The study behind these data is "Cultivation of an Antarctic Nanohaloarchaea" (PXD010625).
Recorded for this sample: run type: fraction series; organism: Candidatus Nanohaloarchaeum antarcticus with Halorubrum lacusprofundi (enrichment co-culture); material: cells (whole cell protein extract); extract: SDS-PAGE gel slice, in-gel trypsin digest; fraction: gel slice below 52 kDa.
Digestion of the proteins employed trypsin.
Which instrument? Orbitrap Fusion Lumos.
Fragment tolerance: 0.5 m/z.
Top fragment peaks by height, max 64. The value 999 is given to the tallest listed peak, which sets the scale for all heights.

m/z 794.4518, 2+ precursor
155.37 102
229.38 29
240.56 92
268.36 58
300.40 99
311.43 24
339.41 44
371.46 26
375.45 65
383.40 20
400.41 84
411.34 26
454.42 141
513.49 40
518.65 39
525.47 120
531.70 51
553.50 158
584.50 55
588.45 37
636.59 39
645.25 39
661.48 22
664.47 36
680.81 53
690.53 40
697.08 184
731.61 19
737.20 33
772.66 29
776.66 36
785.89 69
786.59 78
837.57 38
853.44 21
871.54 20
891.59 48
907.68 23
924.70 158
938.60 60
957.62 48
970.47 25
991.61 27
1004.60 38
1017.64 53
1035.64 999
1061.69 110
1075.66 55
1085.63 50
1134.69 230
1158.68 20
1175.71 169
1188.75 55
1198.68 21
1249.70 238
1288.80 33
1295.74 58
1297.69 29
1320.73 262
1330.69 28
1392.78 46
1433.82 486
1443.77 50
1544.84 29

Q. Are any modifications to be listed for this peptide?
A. None.

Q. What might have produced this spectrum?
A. DLAINHQVLALPAGR
P(correct): 99%

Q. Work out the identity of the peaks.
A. 1175.71 -> y11, 924.70 -> y9, 1061.69 -> y10, 300.40 -> b3, 400.41 -> y4, 1075.66 -> b10, 584.50 -> y6, 1188.75 -> b11, 891.59 -> b8, 513.49 -> y5, 1004.60 -> b9, 588.45 -> y11 2+, 664.47 -> b6, 1288.80 -> y12, 737.20 -> y14 2+, 229.38 -> b2, 907.68 -> y9-NH3, 383.40 -> y4-NH3, 1158.68 -> y11-NH3

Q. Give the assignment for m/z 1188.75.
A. At m/z 1188.75: b11, corresponding to the first 11 residues (DLAINHQVLAL), charge 1+.

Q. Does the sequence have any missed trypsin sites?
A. No missed sites.